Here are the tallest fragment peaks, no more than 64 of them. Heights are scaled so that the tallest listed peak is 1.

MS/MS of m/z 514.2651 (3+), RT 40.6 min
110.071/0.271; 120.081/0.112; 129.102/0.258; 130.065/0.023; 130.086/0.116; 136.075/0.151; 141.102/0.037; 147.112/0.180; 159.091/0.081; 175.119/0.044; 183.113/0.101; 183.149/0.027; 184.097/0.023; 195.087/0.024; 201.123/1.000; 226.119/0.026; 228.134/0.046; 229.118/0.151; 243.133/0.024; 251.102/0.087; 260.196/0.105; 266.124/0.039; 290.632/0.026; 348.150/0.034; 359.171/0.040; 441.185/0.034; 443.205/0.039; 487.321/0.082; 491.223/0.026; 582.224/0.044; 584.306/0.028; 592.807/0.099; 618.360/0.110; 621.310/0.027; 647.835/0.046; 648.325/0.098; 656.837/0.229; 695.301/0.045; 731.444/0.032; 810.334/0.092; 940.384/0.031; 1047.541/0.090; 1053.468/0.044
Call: DLAGHSNDLMNLIK
Match probability: 99%
Formula: C65H109N19O22S
Monoisotopic mass: 1539.7715 Da
Mass error: +1.3 ppm
Share of listed intensity explained: 75%
Measured neutral mass: 1539.773 Da
Order not fixed by the main ion series: D1-L2, S6-N7, N11-L12
Labelled peaks: y1+ 147.112; y2+ 260.196; y4+ 487.321; y5+ 618.360; y6+ 731.444; y9+ 1047.541; y10++ 592.807; y11++ 621.310; y12++ 656.837; b2+ 229.118; b7+ 695.301; b8+ 810.334; y1-H2O+ 129.102; y1-NH3+ 130.086; y12-H2O++ 647.835; y12-NH3++ 648.325; a2+ 201.123; internal-GH 195.087; internal-NL 228.134; internal-AGH 266.124; internal-LMN 359.171; immonium H 110.071

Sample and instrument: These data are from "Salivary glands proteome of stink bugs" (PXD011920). The sample: material: salivary glands (mature females); extract: soluble protein, trypsin digest. Proteolytic enzyme: trypsin. Instrument of acquisition: Q Exactive Plus.